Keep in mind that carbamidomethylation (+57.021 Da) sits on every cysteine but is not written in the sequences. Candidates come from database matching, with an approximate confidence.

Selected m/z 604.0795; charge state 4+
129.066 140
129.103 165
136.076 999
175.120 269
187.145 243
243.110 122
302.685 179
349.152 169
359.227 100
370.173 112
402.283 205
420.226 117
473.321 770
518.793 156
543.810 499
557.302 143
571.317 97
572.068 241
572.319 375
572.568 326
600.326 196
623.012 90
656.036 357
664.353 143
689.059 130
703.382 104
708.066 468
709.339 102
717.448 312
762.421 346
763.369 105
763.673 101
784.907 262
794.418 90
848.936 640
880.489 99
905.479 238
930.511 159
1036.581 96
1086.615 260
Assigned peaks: 175.120 y1 +R; 402.283 y3 +VK; 473.321 y4 +A; 302.685 y5^2 +M; 717.448 y6 +I; 359.227 y6^2; 1086.615 y10; 543.810 y10^2; 623.012 y16^3; 656.036 y17^3 +V; 689.059 y18^3 +V; 708.066 y19^3 +G; 762.421 y20^3 +Y; 572.068 y20^4; 129.066 b2 +GA; 349.152 b4 +YG; 664.353 b12^2; 784.907 b15^2 +PSG; 848.936 b16^2 +Q; 905.479 b17^2 +I; 370.173 internal PSGQ; 136.076 immonium Y; 572.319 y20^4 isotope; 572.568 y20^4 2nd isotope
Candidate: GAYGVVEKMRHVPSGQIMAVKR 0.99
Formula: C105H177N33O28S2; Monoisotopic mass: 2412.2882 Da; Precursor mass error: +0.3 ppm; Intensity explained: 78%; Taxon: Homo sapiens; Stretches of unproven order: G1-A2, E7-V12, P13-G15, V20-K21

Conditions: Derived from Homo sapiens. Digestion was done with trypsin. The data were collected using HCD fragmentation.